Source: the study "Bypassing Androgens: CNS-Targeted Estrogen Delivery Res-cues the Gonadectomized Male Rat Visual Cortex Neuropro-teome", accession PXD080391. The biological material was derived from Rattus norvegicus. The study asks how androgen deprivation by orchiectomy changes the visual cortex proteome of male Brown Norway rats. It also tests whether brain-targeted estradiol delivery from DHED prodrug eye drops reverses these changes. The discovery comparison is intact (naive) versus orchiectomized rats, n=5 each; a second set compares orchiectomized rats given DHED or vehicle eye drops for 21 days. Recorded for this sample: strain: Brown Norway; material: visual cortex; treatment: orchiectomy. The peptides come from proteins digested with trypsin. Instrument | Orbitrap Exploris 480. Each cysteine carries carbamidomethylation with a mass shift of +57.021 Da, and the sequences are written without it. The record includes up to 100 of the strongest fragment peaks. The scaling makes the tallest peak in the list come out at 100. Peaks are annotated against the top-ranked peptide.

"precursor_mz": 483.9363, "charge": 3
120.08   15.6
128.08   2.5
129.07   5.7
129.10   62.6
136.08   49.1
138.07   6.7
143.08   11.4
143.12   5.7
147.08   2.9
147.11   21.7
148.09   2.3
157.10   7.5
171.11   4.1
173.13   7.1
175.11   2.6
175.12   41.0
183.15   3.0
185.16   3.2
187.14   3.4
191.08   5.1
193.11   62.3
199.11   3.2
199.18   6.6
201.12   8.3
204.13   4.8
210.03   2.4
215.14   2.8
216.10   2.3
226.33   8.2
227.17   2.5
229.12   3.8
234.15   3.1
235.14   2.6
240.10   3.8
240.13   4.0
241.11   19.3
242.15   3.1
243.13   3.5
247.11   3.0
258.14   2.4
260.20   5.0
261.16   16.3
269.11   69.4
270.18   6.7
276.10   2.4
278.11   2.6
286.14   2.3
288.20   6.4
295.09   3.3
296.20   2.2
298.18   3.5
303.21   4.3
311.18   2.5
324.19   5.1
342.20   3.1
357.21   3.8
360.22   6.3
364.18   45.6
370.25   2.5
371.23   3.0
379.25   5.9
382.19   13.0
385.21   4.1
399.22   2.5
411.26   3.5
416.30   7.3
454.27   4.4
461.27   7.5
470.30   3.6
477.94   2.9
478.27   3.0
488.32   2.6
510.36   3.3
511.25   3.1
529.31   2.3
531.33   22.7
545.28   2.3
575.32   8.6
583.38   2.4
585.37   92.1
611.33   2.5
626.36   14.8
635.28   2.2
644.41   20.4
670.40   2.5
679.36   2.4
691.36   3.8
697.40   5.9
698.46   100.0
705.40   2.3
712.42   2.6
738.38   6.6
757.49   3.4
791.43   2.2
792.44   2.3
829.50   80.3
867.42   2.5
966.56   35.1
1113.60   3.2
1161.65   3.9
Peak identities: 147.11 y1, 204.13 y2, 261.16 y3, 360.22 y4, 461.27 y5, 575.32 y6, 738.38 y7, 867.42 y8, 371.23 b3, 470.30 b4, 583.38 b5, 712.42 b6, 129.10 y1-H2O, 136.08 immonium Y
Top hit: IKEVLEYNTVGGK, fairly high
PTMs: none | Elemental formula: C65H108N16O21 | Precursor error: -0.3 ppm | Share of listed intensity explained: 18% | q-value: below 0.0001
Likely also present: HMLPTVLR, charge 2, m/z 483.78; its peaks: 175.12 y1, 269.11 b2, 288.20 y2, 382.19 b3, 488.32 y4, 585.37 y5, 679.36 b6, 698.46 y6, 792.44 b7, 829.50 y7